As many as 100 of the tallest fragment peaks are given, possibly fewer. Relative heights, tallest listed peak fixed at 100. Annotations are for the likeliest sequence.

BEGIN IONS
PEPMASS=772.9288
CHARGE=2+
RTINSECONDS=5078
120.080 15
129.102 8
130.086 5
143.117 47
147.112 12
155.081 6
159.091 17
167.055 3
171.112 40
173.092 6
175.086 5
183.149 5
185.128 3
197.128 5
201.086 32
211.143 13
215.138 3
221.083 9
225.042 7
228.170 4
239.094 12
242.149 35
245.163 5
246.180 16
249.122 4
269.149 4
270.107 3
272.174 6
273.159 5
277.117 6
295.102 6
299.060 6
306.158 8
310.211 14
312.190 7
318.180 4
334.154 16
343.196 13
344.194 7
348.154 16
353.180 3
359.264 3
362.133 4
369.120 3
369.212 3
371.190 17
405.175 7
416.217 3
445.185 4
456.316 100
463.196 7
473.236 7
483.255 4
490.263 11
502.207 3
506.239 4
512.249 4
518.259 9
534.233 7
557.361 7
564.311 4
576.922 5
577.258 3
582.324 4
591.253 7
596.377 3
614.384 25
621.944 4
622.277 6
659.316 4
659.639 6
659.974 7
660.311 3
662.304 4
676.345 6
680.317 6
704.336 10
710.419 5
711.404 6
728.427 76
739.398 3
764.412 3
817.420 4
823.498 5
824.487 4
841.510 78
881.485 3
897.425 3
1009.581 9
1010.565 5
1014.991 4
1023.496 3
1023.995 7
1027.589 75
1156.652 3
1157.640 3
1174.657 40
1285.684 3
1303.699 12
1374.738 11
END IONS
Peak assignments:
- y1 +K, 147.11
- y2 +V, 246.18
- y3 +L, 359.26
- y4 +P, 456.32
- y5 +T, 557.36
- y6 +G, 614.38
- y7 +N, 728.43
- y8 +I, 841.51
- y9 +W, 1027.59
- y10 +F, 1174.66
- y11 +E, 1303.70
- y12 +A, 1374.74
- b2 +GI, 171.11
- b3 +A, 242.15
- b4 +E, 371.19
- b5 +F, 518.26
- b6 +W, 704.34
- b7 +I, 817.42
- y1-H2O, 129.10
- y1-NH3, 130.09
- y2-H2O, 228.17
- y6-H2O, 596.38
- y7-H2O, 710.42
- y7-NH3, 711.40
- y8-H2O, 823.50
- y8-NH3, 824.49
- y9-H2O, 1009.58
- y9-NH3, 1010.57
- y10-H2O, 1156.65
- y10-NH3, 1157.64
- y11-H2O, 1285.68
- b4-H2O, 353.18
- a2, 143.12
- a4, 343.20
- a5, 490.26
- a6, 676.35
- p-NH3²⁺, 764.41
- internal AE-CO, 173.09
- internal PL-CO, 183.15
- internal IA, 185.13
- internal AE, 201.09
- internal PL, 211.14
- internal EF-CO, 249.12
- internal EF, 277.12
- internal FW-CO, 306.16
- internal PLV, 310.21
- internal TPL, 312.19
- internal FW, 334.15
- internal AEF, 348.15
- internal GTPL, 369.21
- internal EFW-H2O, 445.19
- internal EFW, 463.20
- internal AEFW, 534.23
- imm(F), 120.08
- imm(W), 159.09
Call: GIAEFWINGTPLVK (prob. 99%)
Modifications: none | Elemental formula: C74H113N17O19 | Theoretical neutral mass: 1543.8399 Da | Precursor error: +2.1 ppm | Share of listed intensity explained: 80% | Backbone bonds with an ion: 12 of 13 | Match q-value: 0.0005 | Protein's organism: Homo sapiens | Order not fixed by the main ion series: G1-I2

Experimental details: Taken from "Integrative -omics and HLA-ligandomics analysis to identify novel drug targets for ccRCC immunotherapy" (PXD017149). The sample material stems from Homo sapiens. Sample details: material: tumor tissue; clinical group: clear cell renal cell carcinoma; extract: HLA class II peptides (Tü39 and L243 immunoprecipitation). The spectra come from peptides that were not subjected to protease digestion. Data were collected with HCD fragmentation on LTQ Orbitrap.